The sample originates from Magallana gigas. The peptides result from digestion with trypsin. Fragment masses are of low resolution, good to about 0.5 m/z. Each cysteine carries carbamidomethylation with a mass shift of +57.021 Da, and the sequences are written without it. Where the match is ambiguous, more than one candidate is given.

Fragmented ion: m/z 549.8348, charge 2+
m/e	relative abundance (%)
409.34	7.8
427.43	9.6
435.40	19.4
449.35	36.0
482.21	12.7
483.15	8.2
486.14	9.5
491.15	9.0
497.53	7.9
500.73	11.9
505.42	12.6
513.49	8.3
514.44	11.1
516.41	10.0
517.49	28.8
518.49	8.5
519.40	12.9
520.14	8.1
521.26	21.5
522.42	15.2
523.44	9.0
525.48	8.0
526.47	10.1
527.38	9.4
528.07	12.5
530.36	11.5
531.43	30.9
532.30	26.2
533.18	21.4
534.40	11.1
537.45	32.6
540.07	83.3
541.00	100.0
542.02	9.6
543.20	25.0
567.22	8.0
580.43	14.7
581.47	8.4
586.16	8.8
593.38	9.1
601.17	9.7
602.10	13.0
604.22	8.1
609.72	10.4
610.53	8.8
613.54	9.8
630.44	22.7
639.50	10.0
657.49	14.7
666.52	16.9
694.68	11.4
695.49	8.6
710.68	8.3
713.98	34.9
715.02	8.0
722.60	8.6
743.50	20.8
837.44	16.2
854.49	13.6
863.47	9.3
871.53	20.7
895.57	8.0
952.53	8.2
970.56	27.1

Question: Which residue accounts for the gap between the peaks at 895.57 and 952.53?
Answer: The gap comes to 56.96. The residue that fits is glycine (G), residue mass 57.02.

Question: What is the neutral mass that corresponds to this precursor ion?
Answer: In daltons, 1097.655, from (m/z − 1.00728) × 2.

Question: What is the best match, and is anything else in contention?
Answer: KVQIGNIAAGK
Confidence in the match: 0.99
Close rivals: -

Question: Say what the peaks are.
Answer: 630.44 y(7); 743.50 y(8); 871.53 y(9); 970.56 y(10); 526.47 b(5); 895.57 b(9); 952.53 b(10); 541.00 p-H2O^2

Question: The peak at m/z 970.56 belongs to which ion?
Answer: The peak at m/z 970.56 is assigned to y(10), which represents the last 10 residues (VQIGNIAAGK), charge 1+.

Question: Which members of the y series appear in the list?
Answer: y7, y8, y9 and y10.

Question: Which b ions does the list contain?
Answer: b5, b9 and b10.